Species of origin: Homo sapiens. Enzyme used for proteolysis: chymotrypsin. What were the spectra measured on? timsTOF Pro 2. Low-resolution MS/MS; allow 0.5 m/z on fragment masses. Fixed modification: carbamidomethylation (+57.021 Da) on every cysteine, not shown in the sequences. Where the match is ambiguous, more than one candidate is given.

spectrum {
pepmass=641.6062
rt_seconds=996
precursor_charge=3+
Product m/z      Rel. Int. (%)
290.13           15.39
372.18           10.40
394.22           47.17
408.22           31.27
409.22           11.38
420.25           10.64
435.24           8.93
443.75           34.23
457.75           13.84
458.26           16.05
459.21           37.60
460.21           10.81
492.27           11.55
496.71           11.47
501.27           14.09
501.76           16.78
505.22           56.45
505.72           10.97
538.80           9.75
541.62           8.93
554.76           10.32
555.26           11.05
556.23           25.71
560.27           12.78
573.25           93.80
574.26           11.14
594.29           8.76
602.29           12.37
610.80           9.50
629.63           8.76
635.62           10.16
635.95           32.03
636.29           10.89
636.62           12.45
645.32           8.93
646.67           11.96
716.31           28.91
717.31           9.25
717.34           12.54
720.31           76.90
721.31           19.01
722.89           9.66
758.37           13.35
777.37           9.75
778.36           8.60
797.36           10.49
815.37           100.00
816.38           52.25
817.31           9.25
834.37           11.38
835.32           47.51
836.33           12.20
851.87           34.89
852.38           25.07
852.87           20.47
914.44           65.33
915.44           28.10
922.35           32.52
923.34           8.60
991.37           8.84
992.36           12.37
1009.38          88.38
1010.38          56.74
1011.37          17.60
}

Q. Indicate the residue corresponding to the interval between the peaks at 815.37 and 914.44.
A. With a residue mass of 99.07, valine (V) matches the gap of 99.07.

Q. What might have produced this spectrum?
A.
- GYTEHQVVSSDFNSDTH | very strong, 99%

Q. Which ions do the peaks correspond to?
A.
372.18: y3
408.22: b7++
457.75: b8++
459.21: y4
460.21: y4 iso1
501.27: b9++
505.22: y9++
554.76: y10++
556.23: y5-NH3
560.27: a5
573.25: y5
574.26: y5 iso1
602.29: b11++
635.95: prec-H2O+++
716.31: b6
717.31: b6 iso1
720.31: y6
721.31: y6 iso1
797.36: b7-H2O
815.37: b7
816.38: b7 iso1
835.32: y7
836.33: y7 iso1
851.87: y15++
914.44: b8
915.44: b8 iso1
922.35: y8
923.34: y8 iso1
1009.38: y9
1010.38: y9 iso1